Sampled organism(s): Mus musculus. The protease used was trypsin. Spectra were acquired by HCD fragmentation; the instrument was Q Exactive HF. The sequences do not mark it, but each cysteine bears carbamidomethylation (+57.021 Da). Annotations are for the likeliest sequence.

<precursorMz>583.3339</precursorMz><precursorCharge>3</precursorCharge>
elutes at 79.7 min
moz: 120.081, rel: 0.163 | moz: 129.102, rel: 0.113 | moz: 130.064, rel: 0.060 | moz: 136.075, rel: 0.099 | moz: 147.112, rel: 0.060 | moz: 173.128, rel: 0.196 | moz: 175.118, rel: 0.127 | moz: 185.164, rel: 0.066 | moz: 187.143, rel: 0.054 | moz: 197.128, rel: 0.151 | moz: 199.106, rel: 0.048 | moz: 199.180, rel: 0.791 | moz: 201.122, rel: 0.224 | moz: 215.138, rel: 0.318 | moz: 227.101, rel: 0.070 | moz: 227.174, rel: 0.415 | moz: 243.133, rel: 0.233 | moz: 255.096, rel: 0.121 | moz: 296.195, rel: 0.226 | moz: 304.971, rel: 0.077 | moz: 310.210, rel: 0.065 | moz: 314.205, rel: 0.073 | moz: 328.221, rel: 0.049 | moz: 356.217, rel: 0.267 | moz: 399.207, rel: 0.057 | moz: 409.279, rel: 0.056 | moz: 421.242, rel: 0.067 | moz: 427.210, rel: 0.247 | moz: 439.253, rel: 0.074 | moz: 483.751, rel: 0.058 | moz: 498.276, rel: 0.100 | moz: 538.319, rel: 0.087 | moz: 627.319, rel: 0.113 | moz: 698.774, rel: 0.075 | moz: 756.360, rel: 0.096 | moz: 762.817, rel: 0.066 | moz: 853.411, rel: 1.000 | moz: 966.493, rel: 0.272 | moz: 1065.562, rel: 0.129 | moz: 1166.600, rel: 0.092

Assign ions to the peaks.
175.12 y1
399.21 y3
498.28 y4
627.32 y5
756.36 y6
853.41 y7
427.21 y7++
966.49 y8
483.75 y8++
1065.56 y9
1166.60 y10
227.17 b2
356.22 b3
199.18 a2
328.22 a3
173.13 internal TV-CO
187.14 internal LT-CO
197.13 internal LT-H2O
199.11 internal PE-CO
201.12 internal TV
215.14 internal LT
227.10 internal PE
243.13 internal LE
296.20 internal LTV-H2O
310.21 internal VLP
314.21 internal LTV
439.25 internal VLPE

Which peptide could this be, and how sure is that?
- LLEILTVLPEEVHSR - secure, 99%

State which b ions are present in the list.
b2 and b3.

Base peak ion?
The peak at m/z 853.411 is assigned to y7, which represents the last 7 residues (PEEVHSR), charge 1+.

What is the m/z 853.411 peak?
The m/z 853.411 peak is y7, meaning the last 7 residues (PEEVHSR), charge 1+.